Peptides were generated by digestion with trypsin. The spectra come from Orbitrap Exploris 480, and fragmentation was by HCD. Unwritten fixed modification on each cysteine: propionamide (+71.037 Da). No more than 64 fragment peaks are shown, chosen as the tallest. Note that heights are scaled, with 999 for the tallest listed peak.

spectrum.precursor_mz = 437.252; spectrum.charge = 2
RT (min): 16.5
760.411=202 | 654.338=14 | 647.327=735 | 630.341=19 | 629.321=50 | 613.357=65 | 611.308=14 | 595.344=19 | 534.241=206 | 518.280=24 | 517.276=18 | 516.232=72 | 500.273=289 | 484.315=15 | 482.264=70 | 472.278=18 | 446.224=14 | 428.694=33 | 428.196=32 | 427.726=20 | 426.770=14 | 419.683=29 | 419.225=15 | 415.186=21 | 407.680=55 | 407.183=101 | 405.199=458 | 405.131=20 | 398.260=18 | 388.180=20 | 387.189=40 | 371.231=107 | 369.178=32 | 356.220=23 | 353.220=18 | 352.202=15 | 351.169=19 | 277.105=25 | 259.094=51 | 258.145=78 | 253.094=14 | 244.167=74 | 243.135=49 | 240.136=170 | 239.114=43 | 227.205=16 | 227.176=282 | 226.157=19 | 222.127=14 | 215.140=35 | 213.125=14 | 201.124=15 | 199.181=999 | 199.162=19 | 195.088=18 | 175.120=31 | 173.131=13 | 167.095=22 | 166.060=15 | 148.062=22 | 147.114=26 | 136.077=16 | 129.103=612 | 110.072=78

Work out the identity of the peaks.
{"y1": 148.062, "y2": 277.105, "y3": 405.199, "y4": 534.241, "y5": 647.327, "y6": 760.411, "b2": 227.176, "y2-H2O": 259.094, "y3-H2O": 387.189, "y4-H2O": 516.232, "y5-H2O": 629.321, "a2": 199.181, "internal-LE-CO": 215.140, "internal-EK-H2O": 240.136, "internal-LE": 243.135, "internal-EK": 258.145, "internal-LEK-H2O": 353.220, "internal-ILE": 356.220, "internal-LEK": 371.231, "internal-ILEK": 484.315, "internal-LEKE": 500.273}

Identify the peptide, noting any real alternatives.
IILEKEE (prob. 95%)

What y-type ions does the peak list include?
y1, y2, y3, y4, y5 and y6.

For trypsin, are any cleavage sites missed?
Yes, 1: after K5.